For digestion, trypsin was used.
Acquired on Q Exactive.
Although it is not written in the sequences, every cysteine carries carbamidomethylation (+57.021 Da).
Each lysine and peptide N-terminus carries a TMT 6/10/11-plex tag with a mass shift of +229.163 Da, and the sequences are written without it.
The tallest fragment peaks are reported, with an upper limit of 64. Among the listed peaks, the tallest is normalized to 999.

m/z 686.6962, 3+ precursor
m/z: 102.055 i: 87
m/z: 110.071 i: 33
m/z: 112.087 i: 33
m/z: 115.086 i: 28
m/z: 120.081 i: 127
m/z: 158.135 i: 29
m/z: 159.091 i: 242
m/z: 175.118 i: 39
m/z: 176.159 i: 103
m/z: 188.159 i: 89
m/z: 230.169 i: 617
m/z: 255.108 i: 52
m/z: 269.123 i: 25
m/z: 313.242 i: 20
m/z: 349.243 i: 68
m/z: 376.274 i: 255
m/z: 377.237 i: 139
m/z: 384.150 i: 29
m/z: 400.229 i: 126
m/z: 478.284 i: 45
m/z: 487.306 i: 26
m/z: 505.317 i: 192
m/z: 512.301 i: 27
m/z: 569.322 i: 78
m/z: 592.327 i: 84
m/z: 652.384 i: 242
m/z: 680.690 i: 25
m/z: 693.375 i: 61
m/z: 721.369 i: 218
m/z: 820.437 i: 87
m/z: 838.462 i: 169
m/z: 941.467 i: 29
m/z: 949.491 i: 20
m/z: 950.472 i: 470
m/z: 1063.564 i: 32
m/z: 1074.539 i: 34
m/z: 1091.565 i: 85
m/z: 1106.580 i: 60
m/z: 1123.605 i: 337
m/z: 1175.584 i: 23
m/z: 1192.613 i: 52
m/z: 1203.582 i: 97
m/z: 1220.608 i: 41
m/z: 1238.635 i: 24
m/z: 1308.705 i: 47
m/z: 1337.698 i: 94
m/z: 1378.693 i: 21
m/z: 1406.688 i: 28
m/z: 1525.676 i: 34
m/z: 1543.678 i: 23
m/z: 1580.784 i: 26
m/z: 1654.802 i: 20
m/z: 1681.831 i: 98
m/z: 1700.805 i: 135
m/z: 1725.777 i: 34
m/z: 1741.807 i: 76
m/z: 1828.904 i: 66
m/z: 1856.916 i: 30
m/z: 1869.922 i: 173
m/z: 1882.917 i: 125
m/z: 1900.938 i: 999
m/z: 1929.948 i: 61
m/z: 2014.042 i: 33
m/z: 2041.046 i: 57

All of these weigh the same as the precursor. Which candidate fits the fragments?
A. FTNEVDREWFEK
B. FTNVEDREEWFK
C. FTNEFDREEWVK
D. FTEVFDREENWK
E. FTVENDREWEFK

A, namely FTNEVDREWFEK. b and y ions matched in the spectrum: 17 for A, 12 for B, 8 for C, 5 for D and 13 for E.

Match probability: 99%
Assignments: 102.055 [imm E], 112.087 [imm R-17], 120.081 [imm F], 159.091 [imm W], 230.169 [tag ion], 349.243 [a1], 376.274 [y1], 377.237 [b1], 478.284 [b2], 487.306 [y2-18], 505.317 [y2], 592.327 [b3], 652.384 [y3], 680.690 [parent-18^3], 693.375 [a4], 721.369 [b4], 820.437 [b5], 838.462 [y4], 949.491 [y5-18], 950.472 [y5-17], 1063.564 [a7], 1074.539 [b7-17], 1091.565 [b7], 1106.580 [y6-17], 1123.605 [y6], 1192.613 [a8], 1203.582 [b8-17], 1220.608 [b8], 1238.635 [y7], 1337.698 [y8], 1378.693 [a9], 1406.688 [b9], 1580.784 [y10], 1681.831 [y11]